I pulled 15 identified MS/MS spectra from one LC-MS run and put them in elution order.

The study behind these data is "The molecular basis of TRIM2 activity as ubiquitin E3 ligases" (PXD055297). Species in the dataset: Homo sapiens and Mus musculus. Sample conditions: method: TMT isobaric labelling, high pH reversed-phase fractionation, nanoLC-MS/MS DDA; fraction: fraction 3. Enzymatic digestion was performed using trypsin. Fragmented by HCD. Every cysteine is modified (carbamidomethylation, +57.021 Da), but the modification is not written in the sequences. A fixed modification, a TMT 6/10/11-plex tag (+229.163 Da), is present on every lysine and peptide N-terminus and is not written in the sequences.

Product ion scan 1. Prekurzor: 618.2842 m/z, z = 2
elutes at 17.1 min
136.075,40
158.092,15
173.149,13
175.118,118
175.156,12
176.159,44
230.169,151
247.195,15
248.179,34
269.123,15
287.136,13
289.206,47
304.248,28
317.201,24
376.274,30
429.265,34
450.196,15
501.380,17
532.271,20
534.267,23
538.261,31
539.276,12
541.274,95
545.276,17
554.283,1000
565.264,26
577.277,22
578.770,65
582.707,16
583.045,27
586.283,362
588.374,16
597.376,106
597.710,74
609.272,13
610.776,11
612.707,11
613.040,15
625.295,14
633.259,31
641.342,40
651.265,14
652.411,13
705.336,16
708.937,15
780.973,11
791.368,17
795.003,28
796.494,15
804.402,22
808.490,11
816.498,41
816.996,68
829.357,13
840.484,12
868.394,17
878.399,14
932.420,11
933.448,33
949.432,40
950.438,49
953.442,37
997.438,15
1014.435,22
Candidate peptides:
  SM(ox)M(ox)SAYER - 0.90
Order taken from the database: A5-E7
Interpreted peaks: {"imm Y": 136.075, "y1-NH3": 158.092, "y1": 175.118, "whole tag": 230.169, "y2-NH3": 287.136, "a1": 289.206, "b1": 317.201, "y3-NH3": 450.196, "y4": 538.261, "precursor-CH4SO^2+": 586.283, "precursor-H2O^2+": 609.272, "y5": 625.295}

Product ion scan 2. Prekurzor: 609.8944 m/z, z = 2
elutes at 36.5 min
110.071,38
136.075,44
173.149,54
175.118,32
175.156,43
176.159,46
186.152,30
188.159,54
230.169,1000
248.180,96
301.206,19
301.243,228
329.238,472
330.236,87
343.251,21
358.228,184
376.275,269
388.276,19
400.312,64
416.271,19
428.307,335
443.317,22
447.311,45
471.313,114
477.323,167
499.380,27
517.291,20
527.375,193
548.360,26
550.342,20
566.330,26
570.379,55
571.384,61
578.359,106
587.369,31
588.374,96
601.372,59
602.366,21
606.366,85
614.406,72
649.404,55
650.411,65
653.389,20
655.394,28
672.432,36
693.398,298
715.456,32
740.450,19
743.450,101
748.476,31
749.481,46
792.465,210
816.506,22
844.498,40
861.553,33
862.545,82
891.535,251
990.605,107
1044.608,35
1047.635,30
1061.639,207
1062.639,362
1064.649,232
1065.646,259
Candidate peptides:
  QLVTTAK - 0.90
Order taken from the database: none
Interpreted peaks: {"whole tag": 230.169, "a1": 330.236, "b1": 358.228, "y1": 376.275, "a2": 443.317, "y2": 447.311, "b2": 471.313, "y3": 548.360, "b3": 570.379, "y4": 649.404, "y5": 748.476, "y6": 861.553}

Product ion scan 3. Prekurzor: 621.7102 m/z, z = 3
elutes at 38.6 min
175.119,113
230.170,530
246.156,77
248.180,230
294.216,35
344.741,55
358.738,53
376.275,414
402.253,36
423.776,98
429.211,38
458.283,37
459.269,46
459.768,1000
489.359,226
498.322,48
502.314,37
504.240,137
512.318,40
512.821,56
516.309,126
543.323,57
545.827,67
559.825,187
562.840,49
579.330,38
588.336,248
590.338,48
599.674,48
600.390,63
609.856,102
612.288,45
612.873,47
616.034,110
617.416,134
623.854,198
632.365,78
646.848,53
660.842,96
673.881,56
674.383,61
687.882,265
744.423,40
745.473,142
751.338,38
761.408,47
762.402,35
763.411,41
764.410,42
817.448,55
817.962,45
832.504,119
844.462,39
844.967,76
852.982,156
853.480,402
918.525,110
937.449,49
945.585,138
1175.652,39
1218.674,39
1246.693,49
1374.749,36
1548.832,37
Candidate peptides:
  KESDLSGAQIK - 0.99
From protein: Lamin-B1 (Lmnb1, P14733)
Location: 125-135
Order taken from the database: none
Interpreted peaks: {"whole tag": 230.170, "b1^2+": 294.216, "b2^2+": 358.738, "y1": 376.275, "b3^2+": 402.253, "b4^2+": 459.768, "y2": 489.359, "b5^2+": 516.309, "b6^2+": 559.825, "b7-H2O^2+": 579.330, "b7^2+": 588.336, "y3-NH3": 600.390, "precursor-NH3^3+": 616.034, "y3": 617.416, "b8^2+": 623.854, "b9^2+": 687.882, "b10^2+": 744.423, "y5": 745.473, "y6": 832.504, "b4": 918.525, "y7": 945.585, "b7": 1175.652, "b8": 1246.693, "b9": 1374.749}

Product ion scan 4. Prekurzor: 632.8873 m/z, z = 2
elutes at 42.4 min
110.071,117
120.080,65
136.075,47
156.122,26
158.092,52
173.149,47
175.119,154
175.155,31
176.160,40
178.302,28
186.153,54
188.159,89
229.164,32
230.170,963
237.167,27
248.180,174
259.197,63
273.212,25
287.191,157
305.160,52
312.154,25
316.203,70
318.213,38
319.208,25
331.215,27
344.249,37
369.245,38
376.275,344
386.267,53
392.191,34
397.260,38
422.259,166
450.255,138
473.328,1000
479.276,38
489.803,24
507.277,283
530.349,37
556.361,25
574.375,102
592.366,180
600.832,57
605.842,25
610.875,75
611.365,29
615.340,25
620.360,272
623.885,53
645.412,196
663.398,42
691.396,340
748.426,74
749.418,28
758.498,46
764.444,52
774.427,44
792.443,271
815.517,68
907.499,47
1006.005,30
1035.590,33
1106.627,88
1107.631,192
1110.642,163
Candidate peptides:
  GYGIATPK - 0.99
Order taken from the database: none
Interpreted peaks: {"imm Y": 136.075, "whole tag": 230.170, "a1": 259.197, "b1": 287.191, "y1": 376.275, "a2": 422.259, "b2": 450.255, "y2": 473.328, "b3": 507.277, "y3-H2O": 556.361, "y3": 574.375, "a4": 592.366, "b4": 620.360, "precursor-H2O^2+": 623.885, "y4": 645.412, "a5": 663.398, "b5": 691.396, "y5": 758.498, "b6-H2O": 774.427, "b6": 792.443, "y6": 815.517}

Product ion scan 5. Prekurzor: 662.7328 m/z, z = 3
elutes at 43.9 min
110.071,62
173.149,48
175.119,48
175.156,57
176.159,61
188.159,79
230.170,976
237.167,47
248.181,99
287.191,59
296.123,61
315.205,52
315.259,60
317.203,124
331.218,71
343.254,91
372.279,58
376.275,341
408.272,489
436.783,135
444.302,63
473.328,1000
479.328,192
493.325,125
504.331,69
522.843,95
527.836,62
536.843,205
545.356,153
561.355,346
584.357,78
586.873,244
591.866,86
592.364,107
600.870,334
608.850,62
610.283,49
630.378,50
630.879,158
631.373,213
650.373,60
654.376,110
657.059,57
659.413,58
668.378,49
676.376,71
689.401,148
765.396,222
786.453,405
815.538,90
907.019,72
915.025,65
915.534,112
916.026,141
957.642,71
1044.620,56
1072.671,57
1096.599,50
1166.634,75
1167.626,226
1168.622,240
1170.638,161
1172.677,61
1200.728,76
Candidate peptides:
  LKDGLSQPSEPK - 0.99
From protein: Nucleolar RNA helicase 2 (Ddx21, Q9JIK5)
Location: 221-232
Order taken from the database: K2-D3, S9-E10
Interpreted peaks: {"whole tag": 230.170, "y2^2+": 237.167, "a1": 315.259, "b1": 343.254, "y1": 376.275, "b3^2+": 408.272, "b4^2+": 436.783, "y2": 473.328, "b5^2+": 493.325, "b6-H2O^2+": 527.836, "b6^2+": 536.843, "y3-H2O": 584.357, "b7-H2O^2+": 591.866, "b7-H2O^2+ iso1": 592.364, "b7^2+": 600.870, "precursor-NH3^3+": 657.059, "y4": 689.401, "y5": 786.453, "b3": 815.538, "b6": 1072.671, "b7": 1200.728}

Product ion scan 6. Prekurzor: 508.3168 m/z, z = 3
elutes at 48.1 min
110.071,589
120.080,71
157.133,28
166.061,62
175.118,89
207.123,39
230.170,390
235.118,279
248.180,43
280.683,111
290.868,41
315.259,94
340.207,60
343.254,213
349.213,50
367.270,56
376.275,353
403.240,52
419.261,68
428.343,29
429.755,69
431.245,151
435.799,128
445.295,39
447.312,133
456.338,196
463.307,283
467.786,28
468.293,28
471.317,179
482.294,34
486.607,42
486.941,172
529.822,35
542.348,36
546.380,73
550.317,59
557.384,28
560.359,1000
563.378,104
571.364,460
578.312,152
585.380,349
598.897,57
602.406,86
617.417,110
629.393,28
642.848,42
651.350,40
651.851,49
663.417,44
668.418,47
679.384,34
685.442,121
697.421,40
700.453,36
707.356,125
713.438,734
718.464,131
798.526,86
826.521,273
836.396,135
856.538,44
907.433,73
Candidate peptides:
  LIEQIHPSK - 0.99
Order taken from the database: none
Interpreted peaks: {"imm H": 110.071, "internal-HP-CO": 207.123, "whole tag": 230.170, "internal-HP": 235.118, "y3^2+": 280.683, "a1": 315.259, "y4-H2O^2+": 340.207, "b1": 343.254, "y4^2+": 349.213, "y1": 376.275, "a2": 428.343, "y2-H2O": 445.295, "b2": 456.338, "y2": 463.307, "b6^2+": 482.294, "y3-H2O": 542.348, "a3": 557.384, "y3": 560.359, "b3": 585.380, "a4": 685.442, "y4": 697.421, "b4": 713.438, "a5": 798.526, "b5": 826.521}

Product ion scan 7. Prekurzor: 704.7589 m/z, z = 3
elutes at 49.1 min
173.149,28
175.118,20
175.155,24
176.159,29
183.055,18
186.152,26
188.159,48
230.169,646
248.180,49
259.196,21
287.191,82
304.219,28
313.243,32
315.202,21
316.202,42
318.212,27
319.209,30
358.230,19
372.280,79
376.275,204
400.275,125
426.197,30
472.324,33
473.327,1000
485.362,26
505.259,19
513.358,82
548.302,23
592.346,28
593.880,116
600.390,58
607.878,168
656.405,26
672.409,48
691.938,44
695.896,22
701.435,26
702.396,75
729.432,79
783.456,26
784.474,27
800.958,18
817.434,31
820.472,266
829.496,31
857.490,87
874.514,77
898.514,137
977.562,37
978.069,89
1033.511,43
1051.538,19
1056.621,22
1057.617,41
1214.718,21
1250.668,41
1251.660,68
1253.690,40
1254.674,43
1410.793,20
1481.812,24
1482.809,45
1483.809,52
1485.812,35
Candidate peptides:
  GLLSEQKPVGGDPK - 0.99
Order taken from the database: G10-D12
Interpreted peaks: {"whole tag": 230.169, "a1": 259.196, "b1": 287.191, "a2": 372.280, "y1": 376.275, "b2": 400.275, "internal-PVGGD": 426.197, "y2": 473.327, "a3": 485.362, "b3": 513.358, "b4": 600.390, "b7^2+": 607.878, "b8^2+": 656.405, "a5": 701.435, "y5": 702.396, "b5": 729.432, "y6-H2O": 783.456, "b12^2+": 820.472, "a6": 829.496, "b6": 857.490, "y7": 898.514}

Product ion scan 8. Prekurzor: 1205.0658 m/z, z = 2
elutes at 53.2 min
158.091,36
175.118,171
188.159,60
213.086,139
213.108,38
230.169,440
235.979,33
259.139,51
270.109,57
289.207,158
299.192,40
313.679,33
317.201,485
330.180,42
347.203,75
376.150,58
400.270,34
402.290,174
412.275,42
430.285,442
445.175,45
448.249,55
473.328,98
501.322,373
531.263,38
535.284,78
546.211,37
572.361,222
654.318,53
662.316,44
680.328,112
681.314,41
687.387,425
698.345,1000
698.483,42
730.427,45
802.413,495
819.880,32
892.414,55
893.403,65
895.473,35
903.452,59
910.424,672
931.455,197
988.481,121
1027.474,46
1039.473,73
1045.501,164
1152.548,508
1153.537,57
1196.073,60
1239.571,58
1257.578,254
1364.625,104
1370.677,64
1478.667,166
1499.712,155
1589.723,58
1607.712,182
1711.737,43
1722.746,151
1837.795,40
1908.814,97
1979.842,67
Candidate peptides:
  SLAADDEGGPDLEPDYSTATR - 0.99
From protein: Splicing regulator ARVCF (Arvcf, P98203)
Location: 269-289
Order taken from the database: P10-D11, P14-D15, A19-T20
Interpreted peaks: {"y1-NH3": 158.091, "y1": 175.118, "internal-PD": 213.086, "whole tag": 230.169, "y2-NH3": 259.139, "internal-GPD": 270.109, "a1": 289.207, "b1": 317.201, "y3-NH3": 330.180, "y3": 347.203, "internal-PDY": 376.150, "a2": 402.290, "b2-H2O": 412.275, "b2": 430.285, "y4": 448.249, "a3": 473.328, "b3": 501.322, "y5": 535.284, "b4": 572.361, "y6-H2O": 680.328, "y6-NH3": 681.314, "b5": 687.387, "y6": 698.345, "b6": 802.413, "y8-H2O": 892.414, "y8-NH3": 893.403, "y8": 910.424, "b7": 931.455, "b8": 988.481, "b9-H2O": 1027.474, "y9": 1039.473, "b9": 1045.501, "y10": 1152.548, "precursor-H2O^2+": 1196.073, "b11-H2O": 1239.571, "b11": 1257.578, "y12": 1364.625, "b12": 1370.677, "y14": 1478.667, "b13": 1499.712, "y15-H2O": 1589.723, "y15": 1607.712, "y16": 1722.746, "y17": 1837.795, "y18": 1908.814, "y19": 1979.842}

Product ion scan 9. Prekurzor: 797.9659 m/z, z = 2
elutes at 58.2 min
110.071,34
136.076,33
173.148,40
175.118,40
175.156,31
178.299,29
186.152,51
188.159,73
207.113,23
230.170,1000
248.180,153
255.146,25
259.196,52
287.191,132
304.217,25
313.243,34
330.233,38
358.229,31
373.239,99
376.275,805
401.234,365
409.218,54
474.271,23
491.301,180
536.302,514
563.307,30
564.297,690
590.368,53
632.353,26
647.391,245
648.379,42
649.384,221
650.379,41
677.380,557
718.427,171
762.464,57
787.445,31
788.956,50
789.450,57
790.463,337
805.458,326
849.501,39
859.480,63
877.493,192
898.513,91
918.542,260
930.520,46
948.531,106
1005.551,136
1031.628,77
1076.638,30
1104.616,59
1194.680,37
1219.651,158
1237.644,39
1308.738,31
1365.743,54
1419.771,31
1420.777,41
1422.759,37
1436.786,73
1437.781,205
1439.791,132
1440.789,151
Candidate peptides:
  GNYILSAGVDK - 0.99
Order taken from the database: none
Interpreted peaks: {"imm Y": 136.076, "whole tag": 230.170, "a1": 259.196, "b1": 287.191, "a2": 373.239, "y1": 376.275, "b2": 401.234, "y2-NH3": 474.271, "y2": 491.301, "a3": 536.302, "b3": 564.297, "y3": 590.368, "y4": 647.391, "a4": 649.384, "b4": 677.380, "y5": 718.427, "a5": 762.464, "y6-H2O": 787.445, "precursor-H2O^2+": 788.956, "precursor-NH3^2+": 789.450, "b5": 790.463, "y6": 805.458, "a6": 849.501, "b6-H2O": 859.480, "b6": 877.493, "y7": 918.542, "b7-H2O": 930.520, "b7": 948.531, "b8": 1005.551, "y8": 1031.628, "b9": 1104.616, "y9": 1194.680, "b10": 1219.651, "y10": 1308.738}

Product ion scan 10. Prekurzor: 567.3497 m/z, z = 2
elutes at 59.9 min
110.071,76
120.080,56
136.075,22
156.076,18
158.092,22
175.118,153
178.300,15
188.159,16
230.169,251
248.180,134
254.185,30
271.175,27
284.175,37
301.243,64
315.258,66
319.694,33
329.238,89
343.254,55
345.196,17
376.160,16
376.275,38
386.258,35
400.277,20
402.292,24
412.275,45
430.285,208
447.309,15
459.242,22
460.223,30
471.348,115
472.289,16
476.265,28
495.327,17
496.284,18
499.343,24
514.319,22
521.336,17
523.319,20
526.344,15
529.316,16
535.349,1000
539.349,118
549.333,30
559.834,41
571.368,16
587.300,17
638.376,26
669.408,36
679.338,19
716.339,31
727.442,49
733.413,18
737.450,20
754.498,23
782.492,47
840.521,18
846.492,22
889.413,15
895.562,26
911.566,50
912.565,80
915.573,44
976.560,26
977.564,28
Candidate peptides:
  IGVM(ox)SLIR - 0.90
Order taken from the database: M4-S5
Interpreted peaks: {"y1-NH3": 158.092, "y1": 175.118, "whole tag": 230.169, "y2-NH3": 271.175, "a1": 315.258, "b1": 343.254, "b2": 400.277, "a3": 471.348, "b3": 499.343, "precursor-CH4SO^2+": 535.349, "b5-CH4SO": 669.408, "y7-CH4SO": 727.442, "b5": 733.413, "b6-CH4SO": 782.492, "b6": 846.492}

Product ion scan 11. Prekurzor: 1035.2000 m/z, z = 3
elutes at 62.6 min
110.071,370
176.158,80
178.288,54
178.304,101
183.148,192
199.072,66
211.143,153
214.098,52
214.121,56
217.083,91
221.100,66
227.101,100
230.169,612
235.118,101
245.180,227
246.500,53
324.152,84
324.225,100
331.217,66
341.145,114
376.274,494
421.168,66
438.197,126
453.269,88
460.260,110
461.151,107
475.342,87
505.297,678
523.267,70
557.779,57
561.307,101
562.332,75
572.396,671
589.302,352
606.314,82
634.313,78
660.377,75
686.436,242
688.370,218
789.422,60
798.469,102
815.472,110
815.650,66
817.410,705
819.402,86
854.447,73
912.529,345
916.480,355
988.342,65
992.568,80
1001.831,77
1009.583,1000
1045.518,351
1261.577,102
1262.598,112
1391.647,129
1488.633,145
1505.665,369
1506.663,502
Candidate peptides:
  TEEVEVESEEDPILEHPPENPVK - 0.99
From protein: Protein IMPACT (Impact, O55091)
Location: 130-152
Order taken from the database: S8-D11, P12-H16
Interpreted peaks: {"imm H": 110.071, "internal-PI-CO": 183.148, "internal-ES-H2O": 199.072, "internal-PI": 211.143, "internal-ES": 217.083, "internal-PE": 227.101, "whole tag": 230.169, "internal-HP": 235.118, "internal-PPE": 324.152, "internal-PIL": 324.225, "b1": 331.217, "internal-PEN": 341.145, "y1": 376.274, "internal-PPEN": 438.197, "internal-PILE": 453.269, "b2": 460.260, "internal-SEED": 461.151, "y2": 475.342, "y7^2+": 505.297, "a3": 561.307, "y3": 572.396, "b3": 589.302, "internal-PPENPV": 634.313, "a4": 660.377, "y4": 686.436, "b4": 688.370, "y5": 815.472, "b5": 817.410, "y6": 912.529, "b6": 916.480, "y7": 1009.583, "b7": 1045.518, "b11": 1505.665, "b11 iso1": 1506.663}

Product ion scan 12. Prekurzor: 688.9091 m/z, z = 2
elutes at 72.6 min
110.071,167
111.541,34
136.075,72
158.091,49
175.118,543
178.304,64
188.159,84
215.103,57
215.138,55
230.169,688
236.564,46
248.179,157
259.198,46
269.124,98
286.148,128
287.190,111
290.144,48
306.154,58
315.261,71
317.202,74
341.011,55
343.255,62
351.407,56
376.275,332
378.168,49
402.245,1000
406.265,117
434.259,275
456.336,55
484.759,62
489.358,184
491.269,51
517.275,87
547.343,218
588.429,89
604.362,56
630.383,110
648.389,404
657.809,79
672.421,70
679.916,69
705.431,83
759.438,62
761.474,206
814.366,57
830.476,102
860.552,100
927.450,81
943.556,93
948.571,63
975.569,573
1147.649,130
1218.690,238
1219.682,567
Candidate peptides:
  GFITIVDVQR - 0.99
Order taken from the database: V8-Q9
Interpreted peaks: {"y1-NH3": 158.091, "y1": 175.118, "internal-VD": 215.103, "internal-IT": 215.138, "whole tag": 230.169, "a1": 259.198, "y2-NH3": 286.148, "b1": 287.190, "y3": 402.245, "a2": 406.265, "b2": 434.259, "y4": 517.275, "b3": 547.343, "b4-H2O": 630.383, "b4": 648.389, "b5": 761.474, "y7": 830.476, "y8": 943.556, "b7": 975.569}

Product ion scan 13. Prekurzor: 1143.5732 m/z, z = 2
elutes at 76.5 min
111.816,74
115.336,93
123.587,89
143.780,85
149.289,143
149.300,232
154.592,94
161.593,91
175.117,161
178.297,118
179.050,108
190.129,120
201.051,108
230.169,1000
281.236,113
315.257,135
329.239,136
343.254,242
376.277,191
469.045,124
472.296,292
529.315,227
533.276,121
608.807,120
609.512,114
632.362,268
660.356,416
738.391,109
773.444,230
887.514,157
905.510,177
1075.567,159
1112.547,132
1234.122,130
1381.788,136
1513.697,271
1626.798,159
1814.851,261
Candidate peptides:
  LEGMLSQSVSSQYNMAGVR - 0.90
Order taken from the database: S6-S8, V9-N14, M15-V18
Interpreted peaks: {"y1": 175.117, "whole tag": 230.169, "a1": 315.257, "b1": 343.254, "b2": 472.296, "b3": 529.315, "y5": 533.276, "a4": 632.362, "b4": 660.356, "b5": 773.444, "b8": 1075.567, "y14": 1513.697, "y15": 1626.798, "y17": 1814.851}

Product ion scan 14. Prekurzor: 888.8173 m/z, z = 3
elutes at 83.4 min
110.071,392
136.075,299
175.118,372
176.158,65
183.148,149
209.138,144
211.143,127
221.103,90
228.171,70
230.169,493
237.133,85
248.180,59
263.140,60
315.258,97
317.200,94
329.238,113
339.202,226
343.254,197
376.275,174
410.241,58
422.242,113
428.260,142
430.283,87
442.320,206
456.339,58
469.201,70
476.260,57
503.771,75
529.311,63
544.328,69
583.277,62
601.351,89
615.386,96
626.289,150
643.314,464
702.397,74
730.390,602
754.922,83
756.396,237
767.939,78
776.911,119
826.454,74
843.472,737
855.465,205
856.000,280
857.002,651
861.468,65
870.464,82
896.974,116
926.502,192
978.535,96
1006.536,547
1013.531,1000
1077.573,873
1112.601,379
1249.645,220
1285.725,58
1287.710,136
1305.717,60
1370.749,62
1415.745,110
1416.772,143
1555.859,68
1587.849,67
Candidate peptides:
  SINGELYAPLQHVSAVLPGGAADR - 0.99
Order taken from the database: P9-L10, Q11-H12, P18-D23
Interpreted peaks: {"imm H": 110.071, "imm Y": 136.075, "y1": 175.118, "internal-PL-CO": 183.148, "internal-HV-CO": 209.138, "internal-PL": 211.143, "whole tag": 230.169, "internal-HV": 237.133, "b1": 317.200, "internal-PLQ": 339.202, "internal-APLQ": 410.241, "b2": 430.283, "internal-PGGAAD": 469.201, "internal-PLQH": 476.260, "b3": 544.328, "b4": 601.351, "y7-NH3": 626.289, "y7": 643.314, "a5": 702.397, "b5": 730.390, "y8": 756.396, "b12^2+": 776.911, "b13^2+": 826.454, "b6": 843.472, "y9": 855.465, "b15-NH3^2+": 896.974, "y10": 926.502, "a7": 978.535, "b7": 1006.536, "y11": 1013.531, "b8": 1077.573, "y12": 1112.601, "b10": 1287.710, "y16": 1587.849}

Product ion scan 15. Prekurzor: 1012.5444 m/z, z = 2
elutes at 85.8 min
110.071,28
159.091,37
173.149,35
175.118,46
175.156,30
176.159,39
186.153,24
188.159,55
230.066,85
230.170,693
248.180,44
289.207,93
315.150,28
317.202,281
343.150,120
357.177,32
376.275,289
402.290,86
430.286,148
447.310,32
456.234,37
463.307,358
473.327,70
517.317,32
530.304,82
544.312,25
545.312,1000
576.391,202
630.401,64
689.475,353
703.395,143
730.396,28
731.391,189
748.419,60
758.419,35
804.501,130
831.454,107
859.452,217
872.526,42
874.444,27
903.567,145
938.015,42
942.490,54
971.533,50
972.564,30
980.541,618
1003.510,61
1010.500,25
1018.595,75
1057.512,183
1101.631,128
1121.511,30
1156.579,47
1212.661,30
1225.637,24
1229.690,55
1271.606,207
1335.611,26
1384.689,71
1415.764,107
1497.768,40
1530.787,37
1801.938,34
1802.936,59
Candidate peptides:
  SLDWQM(ox)DVDLLSK - 0.99
From protein: 26S proteasome non-ATPase regulatory subunit 6 (Psmd6, Q99JI4)
Location: 60-72
Order taken from the database: none
Interpreted peaks: {"imm W": 159.091, "whole tag": 230.170, "a1": 289.207, "b1": 317.202, "y1": 376.275, "a2": 402.290, "b2": 430.286, "y2": 463.307, "a3": 517.317, "b3": 545.312, "y3": 576.391, "y4": 689.475, "a4": 703.395, "b4": 731.391, "y5": 804.501, "a5": 831.454, "b5": 859.452, "y6": 903.567, "b6-CH4SO": 942.490, "precursor-CH4SO^2+": 980.541, "y7": 1018.595, "b7-CH4SO": 1057.512, "y8-CH4SO": 1101.631, "b7": 1121.511, "b8-CH4SO": 1156.579, "y9-CH4SO": 1229.690, "b9-CH4SO": 1271.606, "b9": 1335.611, "b10-CH4SO": 1384.689, "y10-CH4SO": 1415.764, "b11-CH4SO": 1497.768}